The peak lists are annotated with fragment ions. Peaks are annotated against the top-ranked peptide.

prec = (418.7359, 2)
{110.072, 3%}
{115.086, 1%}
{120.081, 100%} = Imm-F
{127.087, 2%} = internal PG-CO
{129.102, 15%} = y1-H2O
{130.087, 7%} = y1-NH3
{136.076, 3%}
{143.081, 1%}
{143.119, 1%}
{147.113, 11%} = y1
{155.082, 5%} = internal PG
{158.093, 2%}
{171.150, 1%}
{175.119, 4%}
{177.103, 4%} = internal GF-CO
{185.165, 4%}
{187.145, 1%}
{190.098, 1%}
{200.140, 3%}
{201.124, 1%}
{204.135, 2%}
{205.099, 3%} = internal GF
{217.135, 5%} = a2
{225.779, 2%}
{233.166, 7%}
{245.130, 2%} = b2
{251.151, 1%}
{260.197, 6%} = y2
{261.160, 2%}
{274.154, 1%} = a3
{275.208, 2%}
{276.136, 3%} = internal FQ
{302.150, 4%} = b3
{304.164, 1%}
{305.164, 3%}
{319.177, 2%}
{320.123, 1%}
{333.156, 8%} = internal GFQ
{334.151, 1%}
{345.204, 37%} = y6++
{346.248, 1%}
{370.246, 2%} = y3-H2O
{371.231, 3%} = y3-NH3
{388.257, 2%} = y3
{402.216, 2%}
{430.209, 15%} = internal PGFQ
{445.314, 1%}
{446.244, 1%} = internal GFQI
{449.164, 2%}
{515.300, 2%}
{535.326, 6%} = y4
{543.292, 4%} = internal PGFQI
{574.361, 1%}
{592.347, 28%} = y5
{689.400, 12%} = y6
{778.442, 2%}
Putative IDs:
#1 FPGFQIK | near certain, 99%
PTMs: none
Explained intensity: 82%
Cleavages seen: 6 of 6
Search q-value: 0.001

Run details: The peptides result from digestion with trypsin. The data were collected using HCD fragmentation.